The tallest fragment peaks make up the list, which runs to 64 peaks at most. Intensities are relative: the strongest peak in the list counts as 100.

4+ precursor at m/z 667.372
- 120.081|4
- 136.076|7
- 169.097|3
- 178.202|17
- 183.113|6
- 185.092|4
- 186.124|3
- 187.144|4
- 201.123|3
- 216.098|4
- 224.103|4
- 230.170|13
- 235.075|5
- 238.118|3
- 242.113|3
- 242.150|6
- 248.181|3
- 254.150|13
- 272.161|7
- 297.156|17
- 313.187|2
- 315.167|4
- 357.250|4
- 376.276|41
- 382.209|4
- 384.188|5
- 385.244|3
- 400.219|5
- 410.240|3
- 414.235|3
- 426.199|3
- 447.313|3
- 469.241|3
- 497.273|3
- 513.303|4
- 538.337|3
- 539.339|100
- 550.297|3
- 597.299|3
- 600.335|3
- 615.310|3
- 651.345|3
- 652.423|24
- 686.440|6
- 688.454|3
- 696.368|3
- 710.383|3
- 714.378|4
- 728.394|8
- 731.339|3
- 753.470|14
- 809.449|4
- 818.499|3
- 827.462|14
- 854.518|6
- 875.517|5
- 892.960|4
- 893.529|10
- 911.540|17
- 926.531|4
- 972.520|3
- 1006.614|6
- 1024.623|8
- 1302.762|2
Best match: ISALQSAGVVVSM[+15.9949]SPAQLGTTIYK[+229.1629]
Reliability: 0.95
Modifications: oxidation on M13 and a TMT 6/10/11-plex tag on K24 | Monoisotopic mass: 2665.4563 Da | Backbone bonds with an ion: 15 of 23 | Measured neutral mass: 2665.459 Da | Order taken from the database: I1-S2, A7-G8, V11-Q17
Explained peaks:
- 120.081|4 [unassigned]
- 136.076|7 [imm Y]
- 169.097|3 [int(PA)]
- 178.202|17 [unassigned]
- 183.113|6 [b2-H2O]
- 185.092|4 [int(SP)]
- 186.124|3 [unassigned]
- 187.144|4 [unassigned]
- 201.123|3 [b2]
- 216.098|4 [int(QS)]
- 224.103|4 [unassigned]
- 230.170|13 [cleaved tag]
- 235.075|5 [int(SM[+15.9949])]
- 238.118|3 [unassigned]
- 242.113|3 [unassigned]
- 242.150|6 [int(LQ)]
- 248.181|3 [unassigned]
- 254.150|13 [b3-H2O]
- 272.161|7 [b3]
- 297.156|17 [int(PAQ)]
- 313.187|2 [int(ALQ)]
- 315.167|4 [int(SAGV)]
- 357.250|4 [a4]
- 376.276|41 [y1]
- 382.209|4 [unassigned]
- 384.188|5 [int(SPAQ)]
- 385.244|3 [b4]
- 400.219|5 [int(SALQ)]
- 410.240|3 [int(PAQL)]
- 414.235|3 [unassigned]
- 426.199|3 [unassigned]
- 447.313|3 [unassigned]
- 469.241|3 [unassigned]
- 497.273|3 [unassigned]
- 513.303|4 [b5]
- 538.337|3 [unassigned]
- 539.339|100 [y2]
- 550.297|3 [unassigned]
- 597.299|3 [unassigned]
- 600.335|3 [b6]
- 615.310|3 [unassigned]
- 651.345|3 [unassigned]
- 652.423|24 [y3]
- 686.440|6 [unassigned]
- 688.454|3 [unassigned]
- 696.368|3 [unassigned]
- 710.383|3 [b8-H2O]
- 714.378|4 [unassigned]
- 728.394|8 [b8]
- 731.339|3 [unassigned]
- 753.470|14 [y4]
- 809.449|4 [b9-H2O]
- 818.499|3 [unassigned]
- 827.462|14 [b9]
- 854.518|6 [y5]
- 875.517|5 [unassigned]
- 892.960|4 [unassigned]
- 893.529|10 [y6-H2O]
- 911.540|17 [y6]
- 926.531|4 [b10]
- 972.520|3 [unassigned]
- 1006.614|6 [y7-H2O]
- 1024.623|8 [y7]
- 1302.762|2 [y10-H2O]

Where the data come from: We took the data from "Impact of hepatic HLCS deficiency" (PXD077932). Material from Mus musculus was analysed. Conditions of this sample: run type: fraction series; material: liver; genotype: Hlcs floxed; time: 24 h fasted; tmt mix: eGFP-injected control and iCre-injected Hlcs liver knockout; fraction: 7. Protease for the digest: trypsin. Fragmentation by HCD; spectra measured on Orbitrap Fusion Lumos.